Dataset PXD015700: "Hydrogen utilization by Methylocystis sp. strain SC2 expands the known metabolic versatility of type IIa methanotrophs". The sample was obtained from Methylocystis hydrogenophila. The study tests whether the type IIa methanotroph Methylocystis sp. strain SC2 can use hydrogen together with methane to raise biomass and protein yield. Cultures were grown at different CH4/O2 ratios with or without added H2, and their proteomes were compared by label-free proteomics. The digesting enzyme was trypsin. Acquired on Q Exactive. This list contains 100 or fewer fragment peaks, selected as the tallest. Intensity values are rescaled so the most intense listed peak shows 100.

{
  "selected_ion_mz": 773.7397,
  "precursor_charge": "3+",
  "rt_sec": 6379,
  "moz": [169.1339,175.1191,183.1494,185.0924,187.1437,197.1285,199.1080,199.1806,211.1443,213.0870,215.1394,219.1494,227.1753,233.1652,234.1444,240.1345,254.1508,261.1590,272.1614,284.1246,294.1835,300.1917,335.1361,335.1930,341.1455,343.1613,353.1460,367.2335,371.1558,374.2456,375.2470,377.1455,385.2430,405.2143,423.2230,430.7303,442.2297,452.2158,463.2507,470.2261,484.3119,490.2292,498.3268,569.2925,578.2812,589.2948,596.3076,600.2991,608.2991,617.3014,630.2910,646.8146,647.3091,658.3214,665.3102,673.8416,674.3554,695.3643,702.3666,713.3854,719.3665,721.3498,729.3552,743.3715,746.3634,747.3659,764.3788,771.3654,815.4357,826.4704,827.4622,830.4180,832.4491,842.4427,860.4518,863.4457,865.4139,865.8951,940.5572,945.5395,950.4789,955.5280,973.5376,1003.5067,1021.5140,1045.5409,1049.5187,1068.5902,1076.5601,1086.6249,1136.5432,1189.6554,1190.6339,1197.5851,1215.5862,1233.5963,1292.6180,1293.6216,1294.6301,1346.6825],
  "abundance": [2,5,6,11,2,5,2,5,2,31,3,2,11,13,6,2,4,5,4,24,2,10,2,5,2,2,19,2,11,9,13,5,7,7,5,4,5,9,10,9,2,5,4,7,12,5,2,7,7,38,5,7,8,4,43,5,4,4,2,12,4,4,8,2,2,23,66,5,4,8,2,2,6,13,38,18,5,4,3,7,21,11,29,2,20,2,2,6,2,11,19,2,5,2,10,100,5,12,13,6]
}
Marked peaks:
234.1444  y2+
335.1930  y3+
463.2507  y4+
578.2812  y5+
665.3102  y6+
764.3788  y7+
863.4457  y8+
950.4789  y9+
1021.5140  y10+
1136.5432  y11+
1233.5963  y12+
617.3014  y12++
1346.6825  y13+
673.8416  y13++
261.1590  b2+
490.2292  b5+
589.2948  b6+
747.3659  b8+
860.4518  b9+
973.5376  b10+
1086.6249  b11+
746.3634  y7-H2O+
423.2230  y8-H2O++
1003.5067  y10-H2O+
1215.5862  y12-H2O+
608.2991  y12-H2O++
658.3214  b7-H2O+
729.3552  b8-H2O+
842.4427  b9-H2O+
955.5280  b10-H2O+
233.1652  a2+
945.5395  a10+
183.1494  int. IP-CO
185.0924  int. PD-CO
199.1806  int. LL-CO
211.1443  int. IP
213.0870  int. PD
227.1753  int. LL
254.1508  int. SAL-H2O
272.1614  int. SAL
284.1246  int. PDA
371.1558  int. PDAS
377.1455  int. FGGD
385.2430  int. SALL
470.2261  int. PDASV
569.2925  int. PDASVV
Sequences that fit:
1. LFGGDVSALLIPDASVVSDQTSK (high)
Modifications: none
Chemical formula: C102H167N25O36
Mass error: -1.4 ppm
Intensity explained: 72%
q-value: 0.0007
Observed mass: 2318.197 Da
Residues whose order the peaks leave open: L1-F2, G3-D5, S7-A8, S22-K23